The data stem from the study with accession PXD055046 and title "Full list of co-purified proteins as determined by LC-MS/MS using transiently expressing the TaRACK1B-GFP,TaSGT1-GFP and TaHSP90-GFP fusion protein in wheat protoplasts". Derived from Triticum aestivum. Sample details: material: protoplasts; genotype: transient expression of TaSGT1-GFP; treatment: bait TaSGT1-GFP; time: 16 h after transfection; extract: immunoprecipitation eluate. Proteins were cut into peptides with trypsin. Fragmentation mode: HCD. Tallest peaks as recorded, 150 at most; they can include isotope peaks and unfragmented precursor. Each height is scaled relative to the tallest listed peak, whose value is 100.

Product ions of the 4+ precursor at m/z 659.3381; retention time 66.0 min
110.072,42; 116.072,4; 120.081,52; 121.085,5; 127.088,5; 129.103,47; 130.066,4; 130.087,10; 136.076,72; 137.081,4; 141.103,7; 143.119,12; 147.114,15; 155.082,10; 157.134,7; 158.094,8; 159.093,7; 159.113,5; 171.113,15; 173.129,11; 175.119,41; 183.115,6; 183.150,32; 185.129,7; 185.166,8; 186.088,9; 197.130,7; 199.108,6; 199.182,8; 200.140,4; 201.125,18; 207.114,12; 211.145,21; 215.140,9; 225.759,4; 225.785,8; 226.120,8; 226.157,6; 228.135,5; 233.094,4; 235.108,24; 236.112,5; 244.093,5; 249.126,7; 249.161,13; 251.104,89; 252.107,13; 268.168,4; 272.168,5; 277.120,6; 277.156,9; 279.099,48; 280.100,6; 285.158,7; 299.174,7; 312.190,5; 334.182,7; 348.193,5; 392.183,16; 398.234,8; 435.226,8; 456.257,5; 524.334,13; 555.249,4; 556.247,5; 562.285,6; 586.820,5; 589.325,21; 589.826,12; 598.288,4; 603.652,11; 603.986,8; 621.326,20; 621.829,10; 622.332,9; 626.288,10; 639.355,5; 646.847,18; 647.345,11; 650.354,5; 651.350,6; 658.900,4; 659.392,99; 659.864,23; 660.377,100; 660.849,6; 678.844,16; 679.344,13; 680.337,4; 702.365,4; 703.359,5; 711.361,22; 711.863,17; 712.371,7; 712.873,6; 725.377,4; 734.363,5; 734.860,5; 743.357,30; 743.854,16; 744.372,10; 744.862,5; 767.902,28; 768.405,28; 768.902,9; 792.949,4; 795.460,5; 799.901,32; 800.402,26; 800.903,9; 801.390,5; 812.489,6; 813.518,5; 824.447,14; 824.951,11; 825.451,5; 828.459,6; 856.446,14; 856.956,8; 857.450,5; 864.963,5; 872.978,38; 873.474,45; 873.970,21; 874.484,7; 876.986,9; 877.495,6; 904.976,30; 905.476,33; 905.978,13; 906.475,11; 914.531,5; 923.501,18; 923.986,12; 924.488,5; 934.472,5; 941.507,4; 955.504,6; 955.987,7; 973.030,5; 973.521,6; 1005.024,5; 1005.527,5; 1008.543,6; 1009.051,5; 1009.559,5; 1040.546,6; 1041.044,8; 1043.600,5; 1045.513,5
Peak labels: [(175.119, "y1"), (524.334, "y4"), (639.355, "y5"), (795.460, "y6"), (398.234, "y6^2+"), (621.326, "y10^2+"), (678.844, "y11^2+"), (743.357, "y12^2+"), (799.901, "y13^2+"), (856.446, "y14^2+"), (904.976, "y15^2+"), (603.652, "y15^3+"), (955.504, "y16^2+"), (1005.024, "y17^2+"), (1040.546, "y18^2+"), (279.099, "b2"), (392.183, "b3"), (555.249, "b4"), (626.288, "b5"), (158.094, "y1-NH3"), (589.325, "y10-CH4SO^2+"), (711.361, "y12-CH4SO^2+"), (734.363, "y12-H2O^2+"), (767.902, "y13-CH4SO^2+"), (824.447, "y14-CH4SO^2+"), (872.978, "y15-CH4SO^2+"), (923.501, "y16-CH4SO^2+"), (973.030, "y17-CH4SO^2+"), (1008.543, "y18-CH4SO^2+"), (251.104, "a2"), (598.288, "a5"), (348.193, "int IYA"), (435.226, "int YAVT"), (110.072, "immonium H"), (136.076, "immonium Y"), (137.081, "immonium Y isotope"), (252.107, "a2 isotope"), (280.100, "b2 isotope"), (589.826, "y10-CH4SO^2+ isotope"), (603.986, "y15^3+ isotope"), (621.829, "y10^2+ isotope"), (622.332, "y10^2+ 2nd isotope"), (679.344, "y11^2+ isotope"), (711.863, "y12-CH4SO^2+ isotope"), (734.860, "y12-H2O^2+ isotope"), (743.854, "y12^2+ isotope"), (768.405, "y13-CH4SO^2+ isotope"), (768.902, "y13-CH4SO^2+ 2nd isotope"), (800.402, "y13^2+ isotope"), (800.903, "y13^2+ 2nd isotope"), (824.951, "y14-CH4SO^2+ isotope"), (825.451, "y14-CH4SO^2+ 2nd isotope"), (873.474, "y15-CH4SO^2+ isotope"), (873.970, "y15-CH4SO^2+ 2nd isotope"), (905.476, "y15^2+ isotope"), (905.978, "y15^2+ 2nd isotope"), (906.475, "y15^2+ 3rd isotope"), (1005.527, "y17^2+ isotope"), (1009.051, "y18-CH4SO^2+ isotope"), (1009.559, "y18-CH4SO^2+ 2nd isotope"), (1041.044, "y18^2+ isotope")]
Sequence: DYIYAVTPLLEDALM(+15.99)DRDLVHR 99%
Formula: C117H184N30O37S | Share of listed intensity explained: 52% | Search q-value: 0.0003 | Neutral mass: 2633.323 Da